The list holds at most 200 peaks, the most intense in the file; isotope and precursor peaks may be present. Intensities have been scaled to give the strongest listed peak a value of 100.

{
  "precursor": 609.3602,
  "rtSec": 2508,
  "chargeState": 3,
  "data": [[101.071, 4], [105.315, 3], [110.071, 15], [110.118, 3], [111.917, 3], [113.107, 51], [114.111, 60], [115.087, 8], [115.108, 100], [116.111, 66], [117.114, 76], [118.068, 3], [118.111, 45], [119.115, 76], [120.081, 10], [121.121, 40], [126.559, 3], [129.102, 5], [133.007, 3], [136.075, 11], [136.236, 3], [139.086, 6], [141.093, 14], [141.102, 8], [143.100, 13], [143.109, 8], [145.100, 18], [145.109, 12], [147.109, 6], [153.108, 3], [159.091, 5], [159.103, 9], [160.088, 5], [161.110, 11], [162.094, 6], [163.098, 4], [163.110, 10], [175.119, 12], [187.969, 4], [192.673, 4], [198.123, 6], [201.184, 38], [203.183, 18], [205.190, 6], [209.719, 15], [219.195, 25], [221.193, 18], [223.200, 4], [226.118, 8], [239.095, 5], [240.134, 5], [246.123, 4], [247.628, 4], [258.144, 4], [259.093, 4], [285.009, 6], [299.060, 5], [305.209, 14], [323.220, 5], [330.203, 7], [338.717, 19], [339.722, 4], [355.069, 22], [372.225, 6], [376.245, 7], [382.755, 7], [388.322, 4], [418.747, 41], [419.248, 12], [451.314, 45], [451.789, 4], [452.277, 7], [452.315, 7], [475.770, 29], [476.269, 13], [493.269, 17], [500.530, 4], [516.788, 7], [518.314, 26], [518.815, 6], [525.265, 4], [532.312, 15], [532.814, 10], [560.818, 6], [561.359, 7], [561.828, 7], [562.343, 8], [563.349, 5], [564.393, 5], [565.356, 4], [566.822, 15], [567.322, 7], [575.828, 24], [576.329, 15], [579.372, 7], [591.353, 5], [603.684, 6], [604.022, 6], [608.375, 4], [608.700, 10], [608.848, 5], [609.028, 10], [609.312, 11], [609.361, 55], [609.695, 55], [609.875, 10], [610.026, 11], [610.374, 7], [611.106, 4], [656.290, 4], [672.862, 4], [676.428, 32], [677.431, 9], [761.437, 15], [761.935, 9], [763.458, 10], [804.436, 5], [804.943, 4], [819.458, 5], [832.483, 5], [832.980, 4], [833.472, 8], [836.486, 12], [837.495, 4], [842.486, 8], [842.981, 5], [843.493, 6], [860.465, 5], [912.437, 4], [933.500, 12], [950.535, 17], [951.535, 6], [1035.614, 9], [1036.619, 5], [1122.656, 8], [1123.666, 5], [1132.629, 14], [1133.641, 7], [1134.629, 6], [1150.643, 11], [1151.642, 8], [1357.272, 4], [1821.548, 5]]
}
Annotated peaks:
* 451.314 = y1 +K[+304.2054]
* 579.372 = y2 +Q
* 676.428 = y3 +P
* 338.717 = y3++
* 763.458 = y4 +S
* 452.277 = b1 +[+304.2054]-F
* 836.486 = b4 +RLD
* 418.747 = b4++
* 950.535 = b5 +N
* 475.770 = b5++
* 532.312 = b6++ +L
* 1150.643 = b7 +S
* 575.828 = b7++
* 562.343 = y2-NH3
* 330.203 = y3-NH3++
* 591.353 = b2-NH3
* 819.458 = b4-NH3
* 933.500 = b5-NH3
* 1132.629 = b7-H2O
* 566.822 = b7-H2O++
* 1122.656 = a7
* 603.684 = parent-NH3+++
* 609.361 = parent+++
* 101.071 = immonium Q
* 305.209 = cleaved tag
* 113.107 = reporter ion
* 114.111 = reporter ion
* 115.108 = reporter ion
* 116.111 = reporter ion
* 117.114 = reporter ion
* 118.111 = reporter ion
* 119.115 = reporter ion
* 121.121 = reporter ion
* 419.248 = b4++ 13C
* 452.315 = y1 13C
* 476.269 = b5++ 13C
* 532.814 = b6++ 13C
* 563.349 = y2-NH3 13C
* 567.322 = b7-H2O++ 13C
* 576.329 = b7++ 13C
* 604.022 = parent-NH3+++ 13C
* 609.695 = parent+++ 13C
* 610.026 = parent+++ 13C2
* 677.431 = y3 13C
* 837.495 = b4 13C
* 951.535 = b5 13C
* 1123.666 = a7 13C
* 1133.641 = b7-H2O 13C
* 1151.642 = b7 13C
Ranked matches:
- [+304.2054]-FRLDNLSPQK[+304.2054] - 99%
PTMs: an iTRAQ 8-plex tag on the N-terminus and an iTRAQ 8-plex tag on K10
Formula: C68[13C]14H136N22[15N]2O22
Calculated mass: 1825.0671 Da
Share of listed intensity explained: 60%
Bonds covered: 7 of 9
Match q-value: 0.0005
Precursor neutral mass: 1825.059 Da

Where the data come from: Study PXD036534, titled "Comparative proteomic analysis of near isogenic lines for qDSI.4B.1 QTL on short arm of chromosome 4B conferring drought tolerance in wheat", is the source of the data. Sample species: Triticum aestivum. Flag leaf protein extracted in SDS buffer, chloroform/methanol precipitated, trypsin digested, reduced/alkylated (TCEP/MMTS), iTRAQ 8-plex labelled and pooled; high-pH C18 fractionation into 12 fractions; nanoLC C18 on Q Exactive HF, data-dependent MS/MS. Recorded for this sample: strain: near-isogenic line pair qDSI.4B.1-8; material: flag leaf; time: 7 days after anthesis; fraction: 8. The digestion used trypsin. Acquisition was done on Q Exactive HF.